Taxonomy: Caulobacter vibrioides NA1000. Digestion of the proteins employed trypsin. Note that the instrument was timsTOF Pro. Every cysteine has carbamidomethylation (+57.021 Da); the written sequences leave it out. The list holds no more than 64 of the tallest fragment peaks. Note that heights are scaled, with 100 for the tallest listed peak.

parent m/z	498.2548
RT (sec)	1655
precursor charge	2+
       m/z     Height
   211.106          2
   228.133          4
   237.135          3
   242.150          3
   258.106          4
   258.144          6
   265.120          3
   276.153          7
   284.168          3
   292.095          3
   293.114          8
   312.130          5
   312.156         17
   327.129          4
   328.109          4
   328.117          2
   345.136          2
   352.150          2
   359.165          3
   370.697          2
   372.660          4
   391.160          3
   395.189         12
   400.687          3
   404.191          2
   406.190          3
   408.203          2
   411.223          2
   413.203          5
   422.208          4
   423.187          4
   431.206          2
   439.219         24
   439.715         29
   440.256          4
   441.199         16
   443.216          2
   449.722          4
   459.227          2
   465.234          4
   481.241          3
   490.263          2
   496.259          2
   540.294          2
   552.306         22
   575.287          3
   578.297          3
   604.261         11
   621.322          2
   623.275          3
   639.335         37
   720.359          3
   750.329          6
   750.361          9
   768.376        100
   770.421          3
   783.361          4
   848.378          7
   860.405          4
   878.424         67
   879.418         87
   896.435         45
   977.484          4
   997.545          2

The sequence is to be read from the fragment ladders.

In neutral form, the 2+ precursor at m/z 498.2548 has a mass of 994.495 Da.

y series, read from the C-terminus, starting from water plus a proton (19.018):
y2 276.153: +257.135 = a gap, perhaps A + W, or E + K, or R + T
y3 439.219: +163.066 = Y
y4 552.306: +113.087 = L/I
y5 639.335: +87.029 = S
y6 768.376: +129.041 = E
y7 896.435: +128.059 = Q
Between the last y ion and the whole peptide (MH+): 99.07 = V

b series | from N-terminus | start H+ (1.007):
b2 228.133: +227.126 = a gap, perhaps A + R, or L/I + N, or Q + V
b ion 720.359: +492.226 = an open gap
Subtracting water and the last b ion from MH+: 257.13 = a gap, perhaps A + W, or E + K, or R + T

Partial sequence: VQESLY<257.135>. L = Leu or Ile.

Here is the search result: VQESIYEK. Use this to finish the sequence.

Gap 257.135 -> EK (257.138)
Peptide mass: 994.497 Da (calculated).

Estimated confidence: secure
Fragment assignments: 211.106 b2-NH3, 228.133 b2, 258.106 int(QE), 258.144 y2-H2O, 265.120 int(YE-CO), 276.153 y2, 293.114 int(YE), 439.219 y3, 439.715 y7-H2O++, 552.306 y4, 621.322 y5-H2O, 639.335 y5, 720.359 b6, 750.361 y6-H2O, 768.376 y6, 878.424 y7-H2O, 879.418 y7-NH3, 896.435 y7